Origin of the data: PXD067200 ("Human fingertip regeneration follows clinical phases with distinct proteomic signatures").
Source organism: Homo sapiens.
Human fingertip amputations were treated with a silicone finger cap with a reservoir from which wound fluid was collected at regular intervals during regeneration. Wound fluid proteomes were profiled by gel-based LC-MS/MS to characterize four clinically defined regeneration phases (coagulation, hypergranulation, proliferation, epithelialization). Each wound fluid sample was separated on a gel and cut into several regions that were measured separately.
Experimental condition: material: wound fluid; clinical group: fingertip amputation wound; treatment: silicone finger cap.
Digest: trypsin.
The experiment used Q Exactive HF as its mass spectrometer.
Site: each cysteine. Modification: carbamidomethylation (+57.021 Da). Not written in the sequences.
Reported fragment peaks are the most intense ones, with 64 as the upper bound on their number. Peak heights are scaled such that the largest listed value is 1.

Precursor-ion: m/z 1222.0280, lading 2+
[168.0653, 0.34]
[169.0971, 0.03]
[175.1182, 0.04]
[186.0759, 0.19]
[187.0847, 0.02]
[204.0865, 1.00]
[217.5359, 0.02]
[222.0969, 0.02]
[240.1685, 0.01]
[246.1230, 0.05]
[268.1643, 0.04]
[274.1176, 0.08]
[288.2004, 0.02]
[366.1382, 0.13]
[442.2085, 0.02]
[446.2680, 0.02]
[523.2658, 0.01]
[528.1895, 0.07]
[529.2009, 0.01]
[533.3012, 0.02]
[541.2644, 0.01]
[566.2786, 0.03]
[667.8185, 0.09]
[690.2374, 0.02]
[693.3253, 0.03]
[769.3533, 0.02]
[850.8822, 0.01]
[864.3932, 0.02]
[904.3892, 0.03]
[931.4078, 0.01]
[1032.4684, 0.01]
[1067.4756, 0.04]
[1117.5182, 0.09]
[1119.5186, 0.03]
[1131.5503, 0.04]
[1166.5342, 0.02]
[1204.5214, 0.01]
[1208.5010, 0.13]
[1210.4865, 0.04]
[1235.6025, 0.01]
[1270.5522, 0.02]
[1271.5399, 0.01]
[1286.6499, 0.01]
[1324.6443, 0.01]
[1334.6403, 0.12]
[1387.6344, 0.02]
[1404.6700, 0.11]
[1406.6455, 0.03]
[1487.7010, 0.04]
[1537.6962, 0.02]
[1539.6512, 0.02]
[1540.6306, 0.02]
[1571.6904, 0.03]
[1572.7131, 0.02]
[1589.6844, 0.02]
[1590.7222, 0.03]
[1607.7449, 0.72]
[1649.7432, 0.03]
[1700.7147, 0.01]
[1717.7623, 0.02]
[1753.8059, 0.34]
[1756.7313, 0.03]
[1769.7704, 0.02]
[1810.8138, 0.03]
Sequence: SWPAVGN(HexNAc2Hex3Fuc1)CSSALR
Probability correct: 0.90
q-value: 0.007
Observed mass: 2442.041 Da
Order not fixed by the main ion series: S1-W2, P3-A4, G6-N7, S10-A11
Assignments:
204.0865  HexNAc
1607.7449  Y1+
168.0653  HexNAc-2H2O
1753.8059  Y1+Fuc+
186.0759  HexNAc-H2O
366.1382  HexHexNAc
1404.6700  Y0+
274.1176  b2+
528.1895  Hex2HexNAc
246.1230  a2+
175.1182  y1+
1131.5503  y11+
268.1643  internal-PAV
566.2786  y11++
693.3253  y6+
1810.8138  Y2+
169.0971  internal-PA
442.2085  b4+
533.3012  y5+
446.2680  y4+
288.2004  y2+
864.3932  y8+
523.2658  b5-H2O+